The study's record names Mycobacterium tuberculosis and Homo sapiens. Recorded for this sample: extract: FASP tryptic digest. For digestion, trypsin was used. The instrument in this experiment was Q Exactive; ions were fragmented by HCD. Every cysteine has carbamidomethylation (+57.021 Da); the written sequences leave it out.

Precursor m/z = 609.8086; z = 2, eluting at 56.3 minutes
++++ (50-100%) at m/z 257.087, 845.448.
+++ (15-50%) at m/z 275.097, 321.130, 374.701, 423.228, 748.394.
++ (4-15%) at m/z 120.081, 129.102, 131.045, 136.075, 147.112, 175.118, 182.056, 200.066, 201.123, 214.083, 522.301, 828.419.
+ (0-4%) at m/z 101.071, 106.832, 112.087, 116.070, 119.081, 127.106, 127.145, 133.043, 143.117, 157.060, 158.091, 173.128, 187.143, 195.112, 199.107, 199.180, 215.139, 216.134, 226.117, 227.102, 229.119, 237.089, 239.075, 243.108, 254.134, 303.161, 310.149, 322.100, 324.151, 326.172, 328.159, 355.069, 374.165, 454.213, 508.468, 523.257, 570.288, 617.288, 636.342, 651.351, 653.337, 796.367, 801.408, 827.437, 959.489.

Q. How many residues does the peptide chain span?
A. Its length is 11 residues.

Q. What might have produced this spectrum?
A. (+43.01)-SSGVPPEVFTR
ID confidence: high, 90%

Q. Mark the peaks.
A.
y1+ +R: 175.118
y4+ +VFT: 522.301
y5++ +E: 326.172
y6+ +P: 748.394
y6++: 374.701
y7+ +P: 845.448
b1+ +(+43.01)-S: 131.045
b3+ +SG: 275.097
b4+ +V: 374.165
y1-NH3+: 158.091
y7-H2O+: 827.437
y7-NH3+: 828.419
b2-H2O+: 200.066
b3-H2O+: 257.087
int. PP: 195.112
int. PE-CO: 199.107
int. EV-CO: 201.123
int. PE: 227.102
int. EV: 229.119
int. PPE: 324.151
int. PPEVF: 570.288
immonium R-NH3: 112.087
immonium F: 120.081

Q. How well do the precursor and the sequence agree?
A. Referenced to the computed m/z of 609.8093, the error is -1.2 ppm.

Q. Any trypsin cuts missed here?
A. None.

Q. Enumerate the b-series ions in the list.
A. b1, b3 and b4.